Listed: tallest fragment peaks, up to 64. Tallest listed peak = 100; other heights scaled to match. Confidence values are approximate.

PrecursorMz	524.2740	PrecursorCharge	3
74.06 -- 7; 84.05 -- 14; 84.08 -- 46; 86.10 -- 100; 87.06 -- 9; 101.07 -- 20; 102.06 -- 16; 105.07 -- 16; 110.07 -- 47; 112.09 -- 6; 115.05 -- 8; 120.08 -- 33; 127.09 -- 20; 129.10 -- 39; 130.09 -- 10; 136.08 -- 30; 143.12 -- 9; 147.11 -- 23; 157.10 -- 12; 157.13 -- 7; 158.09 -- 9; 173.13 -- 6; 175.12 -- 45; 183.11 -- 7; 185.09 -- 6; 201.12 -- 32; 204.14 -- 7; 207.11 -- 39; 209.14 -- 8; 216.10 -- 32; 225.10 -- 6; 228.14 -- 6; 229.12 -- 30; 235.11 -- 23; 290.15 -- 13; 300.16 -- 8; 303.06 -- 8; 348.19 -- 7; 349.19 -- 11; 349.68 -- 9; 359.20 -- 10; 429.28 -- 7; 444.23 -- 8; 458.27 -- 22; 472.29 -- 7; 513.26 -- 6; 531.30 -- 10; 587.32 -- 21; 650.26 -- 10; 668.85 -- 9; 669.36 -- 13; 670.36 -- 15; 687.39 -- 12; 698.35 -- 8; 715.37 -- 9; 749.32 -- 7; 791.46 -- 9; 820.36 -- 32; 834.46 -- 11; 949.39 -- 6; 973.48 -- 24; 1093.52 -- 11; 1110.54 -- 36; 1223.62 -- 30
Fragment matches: 84.05 imm. E-18, 86.10 imm. L/I, 87.06 imm. N, 101.07 imm. Q, 102.06 imm. E, 110.07 imm. H, 112.09 imm. R-17, 120.08 imm. F, 158.09 y1-17, 175.12 y1, 207.11 a2, 235.11 b2, 348.19 b3, 668.85 y11^2+, 669.36 y11^2+ isotope, 973.48 y8, 1093.52 y9-17, 1110.54 y9, 1223.62 y10
Proposed peptide: SFLLHSPQESNRR
Certainty: 0.90
PTMs: none
Calculated monoisotopic mass: 1569.8012 Da
Explained intensity: 44%
Bond coverage: 5 of 12
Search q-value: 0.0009
Neutral mass: 1569.800 Da

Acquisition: The sample comes from Enterobacter cloacae. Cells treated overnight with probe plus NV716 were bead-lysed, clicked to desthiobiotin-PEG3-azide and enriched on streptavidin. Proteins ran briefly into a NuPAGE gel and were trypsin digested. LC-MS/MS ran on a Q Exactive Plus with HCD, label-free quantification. The sample: strain: ATCC 23355; material: cell lysate; extract: streptavidin enrichment of click-labelled proteins. Digest: trypsin. The instrument was Q Exactive Plus. Where isotope peaks gave a fragment's charge, it was converted to its singly charged m/z.